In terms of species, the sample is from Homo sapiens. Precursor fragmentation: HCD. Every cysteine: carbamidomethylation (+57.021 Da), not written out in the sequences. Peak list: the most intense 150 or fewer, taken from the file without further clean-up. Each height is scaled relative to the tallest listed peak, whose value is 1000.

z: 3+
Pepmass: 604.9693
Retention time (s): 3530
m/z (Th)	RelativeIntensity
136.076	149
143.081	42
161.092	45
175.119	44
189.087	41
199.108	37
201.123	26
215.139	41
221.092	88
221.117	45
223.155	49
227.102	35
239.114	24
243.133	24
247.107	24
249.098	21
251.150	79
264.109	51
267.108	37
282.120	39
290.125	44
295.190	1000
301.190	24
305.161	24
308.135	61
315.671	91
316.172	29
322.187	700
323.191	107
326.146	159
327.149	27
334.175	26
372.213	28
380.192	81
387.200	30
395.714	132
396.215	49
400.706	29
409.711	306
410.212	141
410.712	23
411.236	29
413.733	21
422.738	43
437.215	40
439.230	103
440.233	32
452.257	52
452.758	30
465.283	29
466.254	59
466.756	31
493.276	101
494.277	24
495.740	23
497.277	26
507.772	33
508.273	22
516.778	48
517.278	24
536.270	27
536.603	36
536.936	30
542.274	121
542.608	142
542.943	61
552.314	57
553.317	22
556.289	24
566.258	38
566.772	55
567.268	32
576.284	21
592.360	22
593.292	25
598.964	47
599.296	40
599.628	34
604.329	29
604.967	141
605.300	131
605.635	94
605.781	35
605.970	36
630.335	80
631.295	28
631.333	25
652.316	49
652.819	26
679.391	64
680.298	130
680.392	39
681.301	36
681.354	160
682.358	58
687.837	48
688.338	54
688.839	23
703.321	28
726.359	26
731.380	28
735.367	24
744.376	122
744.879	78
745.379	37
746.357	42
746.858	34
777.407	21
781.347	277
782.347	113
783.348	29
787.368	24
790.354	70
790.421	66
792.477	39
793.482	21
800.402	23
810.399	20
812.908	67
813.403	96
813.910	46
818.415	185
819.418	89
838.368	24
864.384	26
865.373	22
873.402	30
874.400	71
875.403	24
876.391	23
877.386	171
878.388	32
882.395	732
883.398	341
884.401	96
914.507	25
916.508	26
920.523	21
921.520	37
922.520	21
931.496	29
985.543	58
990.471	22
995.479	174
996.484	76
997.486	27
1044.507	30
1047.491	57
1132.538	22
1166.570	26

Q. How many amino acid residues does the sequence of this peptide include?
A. Its length is 15 residues.

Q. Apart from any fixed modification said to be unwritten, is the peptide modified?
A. No, none to report.

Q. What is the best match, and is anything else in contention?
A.
  STHLLEHITTNEDFR (99%)

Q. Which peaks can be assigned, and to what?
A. 161.092 a2 | 175.119 y1 | 189.087 b2 | 215.139 int. IT | 223.155 int. HL-CO | 239.114 int. TH | 243.133 int. LE | 249.098 int. EH-H2O | 251.150 int. HL | 267.108 int. EH | 305.161 y2-NH3 | 308.135 b3-H2O | 322.187 y2 | 323.191 y2 M+1 | 326.146 b3 | 327.149 b3 M+1 | 380.192 int. LEH | 400.706 b7-H2O++ | 409.711 b7++ | 410.212 b7++ M+1 | 410.712 b7++ M+2 | 411.236 a4 | 437.215 y3 | 439.230 b4 | 440.233 b4 M+1 | 465.283 int. THLL | 466.254 b8++ | 466.756 b8++ M+1 | 493.276 int. HLLE | 494.277 int. HLLE M+1 | 507.772 b9-H2O++ | 508.273 b9-H2O++ M+1 | 516.778 b9++ | 517.278 b9++ M+1 | 542.274 y13+++ | 542.608 y13+++ M+1 | 542.943 y13+++ M+2 | 552.314 b5 | 553.317 b5 M+1 | 566.258 y4 | 566.772 y9++ | 598.964 prec-H2O+++ | 599.296 prec-H2O+++ M+1 | 599.628 prec-H2O+++ M+2 | 604.967 prec+++ | 605.300 prec+++ M+1 | 605.635 prec+++ M+2 | 605.970 prec+++ M+3 | 631.295 y10++ | 680.298 y5 | 681.301 y5 M+1 | 681.354 b6 | 682.358 b6 M+1 | 687.837 y11++ | 688.338 y11++ M+1 | 688.839 y11++ M+2 | 735.367 y12-H2O++ | 744.376 y12++ | 744.879 y12++ M+1 | 745.379 y12++ M+2 | 746.357 b13++ | 746.858 b13++ M+1 | 781.347 y6 | 782.347 y6 M+1 | 783.348 y6 M+2 | 790.421 a7 | 800.402 b7-H2O | 812.908 y13++ | 813.403 y13++ M+1 | 813.910 y13++ M+2 | 818.415 b7 | 819.418 b7 M+1 | 864.384 y7-H2O | 865.373 y7-NH3 | 882.395 y7 | 883.398 y7 M+1 | 884.401 y7 M+2 | 931.496 b8 | 995.479 y8 | 996.484 y8 M+1 | 997.486 y8 M+2 | 1132.538 y9